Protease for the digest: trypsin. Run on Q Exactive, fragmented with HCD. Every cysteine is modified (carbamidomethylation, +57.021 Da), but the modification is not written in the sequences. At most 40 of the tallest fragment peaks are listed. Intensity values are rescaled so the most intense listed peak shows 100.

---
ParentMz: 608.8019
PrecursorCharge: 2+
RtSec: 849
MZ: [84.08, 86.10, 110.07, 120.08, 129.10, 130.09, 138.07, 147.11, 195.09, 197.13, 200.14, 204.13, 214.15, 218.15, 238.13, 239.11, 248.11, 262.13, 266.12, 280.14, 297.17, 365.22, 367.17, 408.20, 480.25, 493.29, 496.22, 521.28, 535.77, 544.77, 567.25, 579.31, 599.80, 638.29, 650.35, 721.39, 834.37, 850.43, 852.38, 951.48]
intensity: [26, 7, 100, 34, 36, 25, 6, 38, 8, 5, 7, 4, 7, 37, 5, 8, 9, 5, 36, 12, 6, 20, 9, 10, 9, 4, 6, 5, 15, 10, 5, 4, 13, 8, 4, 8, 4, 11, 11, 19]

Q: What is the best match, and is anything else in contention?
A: AGHTEAAVDFAK
Confidence: firm

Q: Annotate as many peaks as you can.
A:
110.07 → Imm-H
147.11 → y1
218.15 → y2
129.10 → y1-H2O
266.12 → b3
120.08 → Imm-F
84.08 → Imm-K-NH3
130.09 → y1-NH3
365.22 → y3
951.48 → y9
535.77 → y10-H2O^2+
599.80 → p-H2O^2+
850.43 → y8
852.38 → b9
544.77 → y10^2+
248.11 → b3-H2O
367.17 → b4
480.25 → y4
239.11 → HT internal
638.29 → b7
195.09 → GH internal
721.39 → y7
200.14 → y2-H2O
496.22 → b5
567.25 → b6
238.13 → a3
650.35 → y6
834.37 → b9-H2O
579.31 → y5